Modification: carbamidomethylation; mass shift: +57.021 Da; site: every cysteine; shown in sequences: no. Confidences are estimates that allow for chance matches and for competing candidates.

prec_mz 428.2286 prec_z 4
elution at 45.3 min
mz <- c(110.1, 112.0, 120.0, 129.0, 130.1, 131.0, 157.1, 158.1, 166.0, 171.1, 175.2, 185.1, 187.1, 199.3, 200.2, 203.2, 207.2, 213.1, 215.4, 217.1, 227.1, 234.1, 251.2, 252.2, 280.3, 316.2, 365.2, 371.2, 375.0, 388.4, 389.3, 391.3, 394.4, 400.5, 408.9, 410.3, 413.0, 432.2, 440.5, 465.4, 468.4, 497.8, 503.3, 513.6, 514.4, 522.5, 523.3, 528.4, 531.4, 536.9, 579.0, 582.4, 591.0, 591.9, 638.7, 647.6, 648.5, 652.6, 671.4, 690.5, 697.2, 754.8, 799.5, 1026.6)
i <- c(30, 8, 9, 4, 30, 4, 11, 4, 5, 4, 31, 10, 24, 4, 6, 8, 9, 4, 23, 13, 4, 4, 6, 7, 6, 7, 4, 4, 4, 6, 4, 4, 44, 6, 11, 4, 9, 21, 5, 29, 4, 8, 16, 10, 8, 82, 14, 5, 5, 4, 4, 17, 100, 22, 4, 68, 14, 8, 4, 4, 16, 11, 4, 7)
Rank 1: TTDVIHNLQEEVRR - 99%
Modified residues: none
Elemental formula: C71H120N24O25
Precursor error: -0.2 ppm
Bond coverage: 10 of 13
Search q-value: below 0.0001
Protein match: Uncharacterized protein (TGME49_244470, S8GFE9)
Residues whose order the peaks leave open: Q9-E10, E11-V12
Fragment annotation: 110.1 -> imm(H); 157.1 -> y1-18; 175.2 -> y1; 185.1 -> b2-18; 203.2 -> b2; 280.3 -> y4(2+); 391.3 -> b7(2+); 394.4 -> y9(3+); 408.9 -> y6(2+); 432.2 -> y10(3+); 465.4 -> y7(2+); 522.5 -> y8(2+); 591.0 -> y9(2+); 647.6 -> y10(2+); 671.4 -> y5-17; 690.5 -> b12(2+); 697.2 -> y11(2+); 754.8 -> y12(2+); 799.5 -> y6-17

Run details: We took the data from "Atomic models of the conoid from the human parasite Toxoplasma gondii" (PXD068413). Species: Toxoplasma gondii. The digesting enzyme was trypsin. Instrument: Orbitrap Eclipse. Fragment tolerance: 0.5 m/z.